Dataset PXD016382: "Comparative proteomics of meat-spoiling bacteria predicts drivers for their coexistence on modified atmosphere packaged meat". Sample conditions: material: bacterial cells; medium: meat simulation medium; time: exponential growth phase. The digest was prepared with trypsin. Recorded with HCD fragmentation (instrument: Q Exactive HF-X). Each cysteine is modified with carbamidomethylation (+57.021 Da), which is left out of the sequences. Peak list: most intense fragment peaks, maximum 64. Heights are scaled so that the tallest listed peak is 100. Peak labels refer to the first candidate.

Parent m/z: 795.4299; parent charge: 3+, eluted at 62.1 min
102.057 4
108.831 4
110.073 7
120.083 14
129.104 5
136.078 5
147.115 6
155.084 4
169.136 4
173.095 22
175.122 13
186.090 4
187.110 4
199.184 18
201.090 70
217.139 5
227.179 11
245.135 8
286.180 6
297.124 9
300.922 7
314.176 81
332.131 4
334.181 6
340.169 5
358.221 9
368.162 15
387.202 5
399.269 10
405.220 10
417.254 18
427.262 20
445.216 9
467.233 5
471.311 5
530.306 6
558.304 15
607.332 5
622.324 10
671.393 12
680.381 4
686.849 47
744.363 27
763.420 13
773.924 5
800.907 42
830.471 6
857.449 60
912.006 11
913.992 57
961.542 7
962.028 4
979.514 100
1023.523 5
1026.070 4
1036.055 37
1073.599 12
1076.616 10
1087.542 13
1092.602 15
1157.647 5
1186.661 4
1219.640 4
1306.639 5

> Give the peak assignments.
y(1) +R (175.122); y(3) +IE (417.254); y(9) (1087.542); y(10)^2 +R (622.324); y(11)^2 +E (686.849); y(12)^2 +D (744.363); y(13)^2 +I (800.907); y(14)^2 +L (857.449); y(15)^2 +L (913.992); y(16)^2 +M (979.514); y(17)^2 +I (1036.055); y(18)^2 +L (1092.602); b(2) +AE (201.090); b(3) +L (314.176); b(4) +I (427.262); b(5) +M (558.304); b(6) +L (671.393); a(2) (173.095); a(3) (286.180); a(4) (399.269); a(5) (530.306); internal LI-28 (199.184); internal IM-28 (217.139); internal LI (227.179); internal IM (245.135); internal LIM (358.221); internal LIML (471.311); imm E (102.057)

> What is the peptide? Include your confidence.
{"AELIMLLIDERPEEVTDIER": "99%"}